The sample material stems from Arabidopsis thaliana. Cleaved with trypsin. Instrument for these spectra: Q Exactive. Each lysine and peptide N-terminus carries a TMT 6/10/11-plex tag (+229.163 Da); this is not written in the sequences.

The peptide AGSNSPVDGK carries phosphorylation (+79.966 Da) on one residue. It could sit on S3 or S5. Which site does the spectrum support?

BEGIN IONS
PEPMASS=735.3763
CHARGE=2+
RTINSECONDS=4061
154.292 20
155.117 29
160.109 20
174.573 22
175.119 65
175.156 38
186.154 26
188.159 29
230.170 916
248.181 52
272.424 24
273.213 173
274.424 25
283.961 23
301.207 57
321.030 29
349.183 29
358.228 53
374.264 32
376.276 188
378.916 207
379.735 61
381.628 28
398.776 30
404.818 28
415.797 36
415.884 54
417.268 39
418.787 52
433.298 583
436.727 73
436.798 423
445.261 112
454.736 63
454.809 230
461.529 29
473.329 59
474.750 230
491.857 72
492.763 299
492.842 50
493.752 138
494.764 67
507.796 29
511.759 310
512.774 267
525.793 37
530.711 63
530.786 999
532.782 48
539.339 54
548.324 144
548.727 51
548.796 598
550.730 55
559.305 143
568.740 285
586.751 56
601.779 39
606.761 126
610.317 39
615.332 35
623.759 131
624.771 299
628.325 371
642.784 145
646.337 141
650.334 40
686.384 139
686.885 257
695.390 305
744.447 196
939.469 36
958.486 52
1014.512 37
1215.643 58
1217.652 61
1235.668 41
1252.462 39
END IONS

The modified site is S5, giving AGSNS(ph)PVDGK. With the modification on S5 there is a fit to b3 at 445.261 and b4 at 559.305; with it on S3 there is not.

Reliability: 99%
Matched peaks: y1 at 376.276 | y2 at 433.298 | y3 at 548.324 | y5 at 744.447 | b1 at 301.207 | b2 at 358.228 | b3 at 445.261 | b4 at 559.305 | b5-98 at 628.325 | b8-98 at 939.469 | a1 at 273.213 | a3 at 417.268 | precursor-98^2 at 686.384 | tag ion at 230.170